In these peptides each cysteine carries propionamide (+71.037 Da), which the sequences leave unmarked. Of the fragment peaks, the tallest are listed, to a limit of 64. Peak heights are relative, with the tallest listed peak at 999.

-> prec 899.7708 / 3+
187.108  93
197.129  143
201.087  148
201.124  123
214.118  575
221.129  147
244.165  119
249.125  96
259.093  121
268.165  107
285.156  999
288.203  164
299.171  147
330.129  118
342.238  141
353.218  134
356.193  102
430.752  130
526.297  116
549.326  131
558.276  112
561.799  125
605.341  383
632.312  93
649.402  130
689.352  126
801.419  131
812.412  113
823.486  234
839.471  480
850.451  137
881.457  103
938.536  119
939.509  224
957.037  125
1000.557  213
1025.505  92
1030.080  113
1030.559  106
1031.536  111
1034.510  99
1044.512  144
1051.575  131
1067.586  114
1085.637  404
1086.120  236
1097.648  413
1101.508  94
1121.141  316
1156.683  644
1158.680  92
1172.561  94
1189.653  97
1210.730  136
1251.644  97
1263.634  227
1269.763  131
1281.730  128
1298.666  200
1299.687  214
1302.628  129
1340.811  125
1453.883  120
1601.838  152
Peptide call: TFEHVTSEIGAEEAEEVGVEH(ox)LLR (speculative, 35%)
Annotated peaks: a2 221.129; b2 249.125; y2 288.203; y7 839.471; y8 938.536; b9 1044.512; y9 1067.586; b10 1101.508; b11 1172.561

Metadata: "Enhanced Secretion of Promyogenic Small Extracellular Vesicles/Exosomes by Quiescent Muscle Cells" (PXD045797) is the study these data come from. The sample is from Mus musculus. Exosome pellets from ultracentrifugation, lysed, 50 µg run on SDS-PAGE, lanes cut into 10 slices, reduced, alkylated, in-gel trypsin digest, C18 tip desalting; nanoLC on PepMap C18 25 cm column, 60 min gradient, Orbitrap Exploris 240. Experimental condition: strain: C2C12A2 myoblast subclone; material: small extracellular vesicles (exosomes) from culture supernatant; extract: ultracentrifugation exosome pellet, SDS-PAGE in-gel trypsin digest. The protease used was trypsin. Note that the data were acquired on Orbitrap Exploris 240 with HCD fragmentation.